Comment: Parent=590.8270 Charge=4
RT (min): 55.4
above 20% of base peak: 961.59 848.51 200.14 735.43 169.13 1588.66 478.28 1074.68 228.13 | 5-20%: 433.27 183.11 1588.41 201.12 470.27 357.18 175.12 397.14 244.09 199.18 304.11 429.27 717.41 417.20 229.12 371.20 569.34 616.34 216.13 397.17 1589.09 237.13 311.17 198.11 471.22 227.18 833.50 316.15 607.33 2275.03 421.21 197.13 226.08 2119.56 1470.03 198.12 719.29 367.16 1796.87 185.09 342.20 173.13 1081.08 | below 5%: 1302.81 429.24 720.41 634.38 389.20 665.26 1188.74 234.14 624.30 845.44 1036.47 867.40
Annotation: 478.28 y4, 634.38 y5 +R, 735.43 y6 +T, 848.51 y7 +I, 961.59 y8 +L, 1074.68 y9 +L, 228.13 b2 +NL, 357.18 b3 +E, 471.22 b4 +N, 717.41 y6-H2O, 624.30 b6-NH3, 200.14 a2, 199.18 int IL-CO, 201.12 int DI-CO, 226.08 int EN-H2O, 227.18 int IL, 229.12 int DI, 244.09 int EN, 304.11 int TSD, 316.15 int SDI, 342.20 int DIL, 417.20 int TSDI, 429.24 int SDIL
Putative peptide: NLENIGTQTSDILLITRPPHK
Confidence in the match: secure
Calculated mass: 2359.2860 Da
Precursor error: -3.0 ppm
Stretches of unproven order: N1-L2, I5-I12, P18-K21

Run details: This one is from Schistosoma mansoni. Proteins were proteolysed with trypsin.